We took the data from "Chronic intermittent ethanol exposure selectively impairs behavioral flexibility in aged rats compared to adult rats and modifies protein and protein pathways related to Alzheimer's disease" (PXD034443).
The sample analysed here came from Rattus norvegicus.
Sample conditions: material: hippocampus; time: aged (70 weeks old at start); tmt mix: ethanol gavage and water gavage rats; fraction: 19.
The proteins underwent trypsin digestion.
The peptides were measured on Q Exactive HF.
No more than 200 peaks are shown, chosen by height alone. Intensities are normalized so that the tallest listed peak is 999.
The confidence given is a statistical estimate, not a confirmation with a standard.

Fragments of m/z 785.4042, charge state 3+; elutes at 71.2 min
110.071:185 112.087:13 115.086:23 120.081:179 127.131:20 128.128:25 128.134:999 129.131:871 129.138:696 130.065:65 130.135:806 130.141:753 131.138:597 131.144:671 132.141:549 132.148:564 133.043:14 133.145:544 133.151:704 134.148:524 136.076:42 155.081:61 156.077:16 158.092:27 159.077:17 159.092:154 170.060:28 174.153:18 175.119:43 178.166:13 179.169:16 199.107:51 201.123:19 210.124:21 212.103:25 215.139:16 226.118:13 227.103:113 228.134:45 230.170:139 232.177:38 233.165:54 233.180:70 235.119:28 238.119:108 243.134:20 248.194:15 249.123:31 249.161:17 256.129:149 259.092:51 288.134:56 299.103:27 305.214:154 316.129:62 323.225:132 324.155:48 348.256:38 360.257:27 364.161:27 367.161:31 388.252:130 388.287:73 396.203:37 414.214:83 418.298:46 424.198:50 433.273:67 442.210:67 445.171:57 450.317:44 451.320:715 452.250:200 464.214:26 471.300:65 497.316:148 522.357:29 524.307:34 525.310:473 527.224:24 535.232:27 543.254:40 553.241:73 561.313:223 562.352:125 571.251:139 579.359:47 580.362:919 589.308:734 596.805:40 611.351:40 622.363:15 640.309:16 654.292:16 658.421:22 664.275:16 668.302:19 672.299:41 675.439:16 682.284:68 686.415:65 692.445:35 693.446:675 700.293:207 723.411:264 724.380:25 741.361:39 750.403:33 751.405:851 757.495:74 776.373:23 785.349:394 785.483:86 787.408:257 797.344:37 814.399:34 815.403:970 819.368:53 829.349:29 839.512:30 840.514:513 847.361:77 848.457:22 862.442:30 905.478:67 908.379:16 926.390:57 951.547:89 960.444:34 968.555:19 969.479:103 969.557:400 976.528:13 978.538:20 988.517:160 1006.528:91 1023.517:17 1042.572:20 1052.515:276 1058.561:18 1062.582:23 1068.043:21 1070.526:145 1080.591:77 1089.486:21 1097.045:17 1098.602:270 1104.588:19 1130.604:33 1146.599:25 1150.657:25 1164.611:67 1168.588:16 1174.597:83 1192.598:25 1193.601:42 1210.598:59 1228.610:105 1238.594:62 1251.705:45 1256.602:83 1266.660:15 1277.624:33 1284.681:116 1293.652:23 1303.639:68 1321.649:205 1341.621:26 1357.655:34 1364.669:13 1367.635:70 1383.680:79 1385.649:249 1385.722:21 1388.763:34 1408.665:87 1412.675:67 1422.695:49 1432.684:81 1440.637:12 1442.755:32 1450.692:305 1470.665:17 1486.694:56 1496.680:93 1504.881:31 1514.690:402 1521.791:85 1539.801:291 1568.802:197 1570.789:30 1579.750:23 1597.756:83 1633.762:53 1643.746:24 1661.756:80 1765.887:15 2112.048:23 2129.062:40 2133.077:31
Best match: (+304.21)-M(+15.99)HPEPGTWEEFLEK(+304.21) - very strong
Mods: a TMTpro tag on the N-terminus, oxidation on M1 and a TMTpro tag on K14; Calculated mass: 2353.1910 Da; Share of listed intensity explained: 79%; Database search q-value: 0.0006; Source protein: Sulfotransferase 1 family member D1 (Sult1d1, G3V9R3); Neutral mass: 2353.191 Da
Annotated peaks: immonium H = 110.071, immonium F = 120.081, reporter ion = 127.131, reporter ion = 128.128, reporter ion = 128.134, reporter ion = 129.131, reporter ion = 129.138, reporter ion = 130.135, reporter ion = 130.141, reporter ion = 131.138, reporter ion = 131.144, reporter ion = 132.141, reporter ion = 132.148, reporter ion = 133.145, reporter ion = 133.151, reporter ion = 134.148, internal PG = 155.081, internal GT = 159.077, immonium W = 159.092, internal PE-CO = 199.107, internal LE-CO = 215.139, internal PE = 227.103, internal HP = 235.119, internal PGT-H2O = 238.119, internal LE = 243.134, internal PGT = 256.129, internal EE = 259.092, internal TW = 288.134, cleaved tag = 305.214, internal WE = 316.129, internal PEP = 324.155, internal HPE = 364.161, internal PGTW = 442.210, internal WEE = 445.171, y1 = 451.320, b1 = 452.250, b2-CH4SO = 525.310, a2 = 561.313, y2-H2O = 562.352, internal PGTWE = 571.251, y2 = 580.362, b2 = 589.308, b3-CH4SO = 622.363, internal PEPGTW = 668.302, y3-H2O = 675.439, y3 = 693.446, internal PGTWEE = 700.293, b4-CH4SO = 751.405, a4 = 787.408, b4 = 815.403, y4 = 840.514, b5-CH4SO = 848.457, b6-CH4SO = 905.478, y5-H2O = 951.547, b6 = 969.479, y5 = 969.557, b7-CH4SO = 1006.528, b7-H2O = 1052.515, b7 = 1070.526, y6-H2O = 1080.591, y6 = 1098.602, a8 = 1228.610, b8-H2O = 1238.594, b8 = 1256.602, y7-H2O = 1266.660, y7 = 1284.681, b9-CH4SO = 1321.649, a9 = 1357.655, b9-H2O = 1367.635, b9 = 1385.649, y8 = 1385.722, y9 = 1442.755, b10-CH4SO = 1450.692, a10 = 1486.694, b10-H2O = 1496.680, b10 = 1514.690, y10-H2O = 1521.791, y10 = 1539.801, b11-CH4SO = 1597.756, a11 = 1633.762, b11-H2O = 1643.746, b11 = 1661.756, y12 = 1765.887